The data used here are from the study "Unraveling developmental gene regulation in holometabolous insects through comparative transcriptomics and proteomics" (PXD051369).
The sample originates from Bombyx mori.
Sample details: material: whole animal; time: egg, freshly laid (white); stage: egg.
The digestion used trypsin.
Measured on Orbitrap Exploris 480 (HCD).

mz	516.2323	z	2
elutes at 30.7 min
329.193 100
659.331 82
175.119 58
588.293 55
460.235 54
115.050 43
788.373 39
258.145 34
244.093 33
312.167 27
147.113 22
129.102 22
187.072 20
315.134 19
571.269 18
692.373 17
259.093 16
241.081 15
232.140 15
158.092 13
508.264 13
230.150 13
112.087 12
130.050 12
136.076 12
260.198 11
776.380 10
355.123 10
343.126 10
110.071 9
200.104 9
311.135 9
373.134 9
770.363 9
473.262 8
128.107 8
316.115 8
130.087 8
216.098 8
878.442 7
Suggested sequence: GGEEAQMPGR (very high, 99%)
PTMs: none | Mass error: -0.1 ppm | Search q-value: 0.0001 | Protein: T-complex protein 1 subunit eta (A0A8R2APR7) | Species: Bombyx mori | Neutral mass: 1030.450 Da | Order not fixed by the main ion series: none
What each peak is: 112.087 [immonium R-NH3], 115.050 [b2], 158.092 [y1-NH3], 175.119 [y1], 187.072 [internal-GE], 200.104 [internal-AQ], 216.098 [a3], 232.140 [y2], 241.081 [internal-EE-H2O], 244.093 [b3], 259.093 [internal-EE], 312.167 [y3-NH3], 316.115 [internal-GEE], 329.193 [y3], 355.123 [b4-H2O], 373.134 [b4], 460.235 [y4], 571.269 [y5-NH3], 588.293 [y5], 659.331 [y6], 770.363 [y7-H2O], 788.373 [y7]